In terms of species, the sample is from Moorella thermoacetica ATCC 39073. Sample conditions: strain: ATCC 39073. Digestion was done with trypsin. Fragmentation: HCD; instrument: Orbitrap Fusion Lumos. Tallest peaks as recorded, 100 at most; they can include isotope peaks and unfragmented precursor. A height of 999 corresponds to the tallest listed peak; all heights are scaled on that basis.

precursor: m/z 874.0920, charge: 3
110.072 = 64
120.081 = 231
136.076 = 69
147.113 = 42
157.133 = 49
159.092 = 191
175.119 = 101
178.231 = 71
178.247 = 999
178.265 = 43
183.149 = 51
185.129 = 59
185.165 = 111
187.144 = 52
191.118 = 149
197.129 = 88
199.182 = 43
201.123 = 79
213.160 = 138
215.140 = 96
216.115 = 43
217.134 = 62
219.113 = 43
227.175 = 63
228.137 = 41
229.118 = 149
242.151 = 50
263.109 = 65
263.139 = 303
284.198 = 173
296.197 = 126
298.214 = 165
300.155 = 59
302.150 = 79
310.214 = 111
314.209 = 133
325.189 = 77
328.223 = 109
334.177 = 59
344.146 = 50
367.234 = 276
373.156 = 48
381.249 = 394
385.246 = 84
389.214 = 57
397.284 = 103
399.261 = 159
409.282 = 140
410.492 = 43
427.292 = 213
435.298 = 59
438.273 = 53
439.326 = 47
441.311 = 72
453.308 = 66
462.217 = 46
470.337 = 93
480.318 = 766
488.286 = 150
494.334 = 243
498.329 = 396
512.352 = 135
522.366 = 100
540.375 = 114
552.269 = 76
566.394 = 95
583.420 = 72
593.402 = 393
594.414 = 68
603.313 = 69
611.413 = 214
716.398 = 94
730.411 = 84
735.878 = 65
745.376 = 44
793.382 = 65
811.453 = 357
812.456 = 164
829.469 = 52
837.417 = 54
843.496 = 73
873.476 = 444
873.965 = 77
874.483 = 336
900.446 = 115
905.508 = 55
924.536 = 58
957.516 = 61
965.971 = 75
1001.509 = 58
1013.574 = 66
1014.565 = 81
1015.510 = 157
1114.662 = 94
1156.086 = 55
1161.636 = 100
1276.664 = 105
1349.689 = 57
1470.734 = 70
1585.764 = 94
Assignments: 175.119 -> y1+, 488.286 -> y4+, 603.313 -> y5+, 716.398 -> y6+, 829.469 -> y7+, 1014.565 -> y9+, 1161.636 -> y10+, 1276.664 -> y11+, 1470.734 -> y13+, 735.878 -> y13++, 1585.764 -> y14+, 793.382 -> y14++, 900.446 -> y16++, 965.971 -> y17++, 1015.510 -> y18++, 219.113 -> b2+, 462.217 -> b4+, 191.118 -> a2+, 300.155 -> int LDA, 110.072 -> imm H, 120.081 -> imm F, 159.092 -> imm W
Call: AFGWEVMTIDGHDFGQILDALER, 99%
PTMs: none; Molecular formula: C118H174N30O36S; Monoisotopic mass: 2619.2428 Da; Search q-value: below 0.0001; Neutral mass: 2619.254 Da